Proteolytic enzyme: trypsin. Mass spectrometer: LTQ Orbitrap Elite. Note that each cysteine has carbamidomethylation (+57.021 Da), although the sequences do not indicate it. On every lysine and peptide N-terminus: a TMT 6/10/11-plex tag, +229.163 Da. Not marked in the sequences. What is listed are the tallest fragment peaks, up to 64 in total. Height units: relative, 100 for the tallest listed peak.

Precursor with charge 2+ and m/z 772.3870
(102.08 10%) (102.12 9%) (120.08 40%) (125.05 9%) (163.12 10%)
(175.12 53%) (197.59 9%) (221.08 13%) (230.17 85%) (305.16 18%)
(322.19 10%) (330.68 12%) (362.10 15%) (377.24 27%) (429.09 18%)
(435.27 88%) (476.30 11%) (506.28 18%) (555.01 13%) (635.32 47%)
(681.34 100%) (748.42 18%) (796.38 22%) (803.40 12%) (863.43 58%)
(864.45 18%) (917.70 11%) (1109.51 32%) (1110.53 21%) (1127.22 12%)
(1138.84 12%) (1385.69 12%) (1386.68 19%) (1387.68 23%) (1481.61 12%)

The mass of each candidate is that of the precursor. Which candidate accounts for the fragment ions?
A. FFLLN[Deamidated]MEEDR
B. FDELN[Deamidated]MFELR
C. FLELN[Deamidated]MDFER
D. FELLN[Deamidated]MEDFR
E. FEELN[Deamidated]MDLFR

E fits best.

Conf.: secure
Identified fragments: [(681.34, "y5"), (435.27, "y3"), (230.17, "tag ion"), (863.43, "b5"), (175.12, "y1"), (635.32, "b3"), (120.08, "Imm-F"), (1109.51, "b7"), (377.24, "b1"), (796.38, "y6"), (305.16, "y2-NH3"), (748.42, "b4"), (506.28, "b2"), (362.10, "internal N[Deamidated]MD"), (322.19, "y2")]